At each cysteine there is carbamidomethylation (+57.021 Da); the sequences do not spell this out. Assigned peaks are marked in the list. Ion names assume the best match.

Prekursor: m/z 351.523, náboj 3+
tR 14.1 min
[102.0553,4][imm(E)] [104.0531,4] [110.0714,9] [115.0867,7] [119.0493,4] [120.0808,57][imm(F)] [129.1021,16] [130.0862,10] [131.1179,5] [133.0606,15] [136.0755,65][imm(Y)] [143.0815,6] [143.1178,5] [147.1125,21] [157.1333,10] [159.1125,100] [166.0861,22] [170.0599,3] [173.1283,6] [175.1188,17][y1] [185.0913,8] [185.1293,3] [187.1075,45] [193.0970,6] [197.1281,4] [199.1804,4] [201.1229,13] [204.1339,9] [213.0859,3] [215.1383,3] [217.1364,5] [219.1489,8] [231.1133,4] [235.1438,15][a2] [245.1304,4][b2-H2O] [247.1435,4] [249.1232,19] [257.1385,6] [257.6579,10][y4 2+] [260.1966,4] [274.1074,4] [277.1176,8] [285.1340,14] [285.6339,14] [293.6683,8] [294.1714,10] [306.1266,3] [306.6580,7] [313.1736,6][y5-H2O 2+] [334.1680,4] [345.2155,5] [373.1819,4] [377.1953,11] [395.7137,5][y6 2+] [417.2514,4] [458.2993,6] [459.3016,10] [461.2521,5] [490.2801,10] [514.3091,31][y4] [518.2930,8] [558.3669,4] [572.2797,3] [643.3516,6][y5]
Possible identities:
- YVFEPNKR - almost certain, 99%
PTMs: none; Monoisotopic mass: 1051.5451 Da; Share of listed intensity explained: 29%; Bonds covered: 4 of 7; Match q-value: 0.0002; Measured neutral mass: 1051.547 Da; Residues whose order the peaks leave open: Y1-V2, P5-K7

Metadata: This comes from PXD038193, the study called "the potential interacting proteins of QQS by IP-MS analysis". organism=Arabidopsis thaliana. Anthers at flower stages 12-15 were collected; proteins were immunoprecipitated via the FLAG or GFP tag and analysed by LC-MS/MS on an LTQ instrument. Sample details: material: anthers; time: flower stage 12-15; genotype: QQS overexpression (35S:QQS-GFP); extract: anti-GFP immunoprecipitation. enzyme=trypsin. Instrument and fragmentation method: LTQ, HCD.